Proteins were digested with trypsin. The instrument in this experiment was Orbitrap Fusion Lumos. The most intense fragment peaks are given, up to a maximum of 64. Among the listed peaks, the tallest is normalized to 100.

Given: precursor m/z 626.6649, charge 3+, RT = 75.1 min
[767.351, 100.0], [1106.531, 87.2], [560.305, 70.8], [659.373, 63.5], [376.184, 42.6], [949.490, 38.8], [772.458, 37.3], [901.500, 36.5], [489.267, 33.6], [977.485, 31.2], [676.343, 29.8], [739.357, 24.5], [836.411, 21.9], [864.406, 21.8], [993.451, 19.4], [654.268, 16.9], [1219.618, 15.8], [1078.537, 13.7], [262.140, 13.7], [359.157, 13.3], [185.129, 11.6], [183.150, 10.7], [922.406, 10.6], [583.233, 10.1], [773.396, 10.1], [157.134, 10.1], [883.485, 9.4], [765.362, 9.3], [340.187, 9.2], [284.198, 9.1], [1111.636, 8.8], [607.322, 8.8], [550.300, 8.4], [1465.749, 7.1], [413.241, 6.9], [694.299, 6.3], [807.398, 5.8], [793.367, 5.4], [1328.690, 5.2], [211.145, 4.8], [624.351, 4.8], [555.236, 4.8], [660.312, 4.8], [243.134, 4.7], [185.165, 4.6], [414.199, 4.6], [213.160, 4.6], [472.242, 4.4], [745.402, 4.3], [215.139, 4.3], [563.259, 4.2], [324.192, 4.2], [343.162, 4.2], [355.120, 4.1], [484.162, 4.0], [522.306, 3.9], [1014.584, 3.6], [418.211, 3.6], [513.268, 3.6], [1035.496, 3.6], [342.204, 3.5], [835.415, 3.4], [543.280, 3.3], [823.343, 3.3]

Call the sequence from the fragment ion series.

The precursor m/z of 626.6649 at charge 3+ translates to a neutral mass of 1876.973 Da.

With water plus a proton (19.018) as the starting point, the y ladder from the C-terminus reads:
y2 262.140: +243.122 = a gap, perhaps D + K, or R + S
y3 376.184: +114.044 = N
y4 489.267: +113.083 = L/I
y5 560.305: +71.038 = A
y6 659.373: +99.068 = V
y7 772.458: +113.085 = L/I
y8 901.500: +129.042 = E
y9 1014.584: +113.084 = L/I
y10 1111.636: +97.052 = P
y12 1328.690: +217.054 = a gap, perhaps C(+57.02) + G
y13 1465.749: +137.059 = H
From the last y ion to the intact peptide (MH+): 412.23 = a gap, left open

Start at 1.007 (a proton) and follow the b series from the N-terminus:
b2 185.129: +184.122 = a gap, perhaps A + L/I
b3 284.198: +99.069 = V
b4 413.241: +129.043 = E
b5 550.300: +137.059 = H
b6 607.322: +57.022 = G
b7 767.351: +160.029 = C(+57.02)
b8 864.406: +97.055 = P
b9 977.485: +113.079 = L/I
b10 1106.531: +129.046 = E
b11 1219.618: +113.087 = L/I

That gives {184.122}VEHGC(+57.02)PLELVALN{243.122}; these steps do not settle the rest. I and L are not distinguished.

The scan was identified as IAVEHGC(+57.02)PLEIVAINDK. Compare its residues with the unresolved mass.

Gap 184.122 -> IA (184.121)
Gap 243.122 -> DK (243.122)
Total: 1876.972 Da calculated, 1876.973 Da from the precursor.

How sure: near certain
Fragment assignments:
ion	m/z
a2	157.134
int PL-CO	183.150
b2	185.129
int IV-CO	185.165
int PL	211.145
int IV	213.160
int LE-CO	215.139
int LE	243.134
y2	262.140
b3	284.198
int EIV-H2O	324.192
int PLE	340.187
int EIV	342.204
int IND	343.162
int HGC(+57.02)	355.120
y3-NH3	359.157
y3	376.184
b4	413.241
int AIND	414.199
y4-NH3	472.242
int EHGC(+57.02)	484.162
y4	489.267
a5	522.306
y5-NH3	543.280
b5	550.300
y5	560.305
b6	607.322
y6	659.373
a7	739.357
b7	767.351
y7	772.458
a8	836.411
b8	864.406
y8-H2O	883.485
y8	901.500
a9	949.490
b9	977.485
y9	1014.584
a10	1078.537
b10	1106.531
y10	1111.636
b11	1219.618
y12	1328.690
y13	1465.749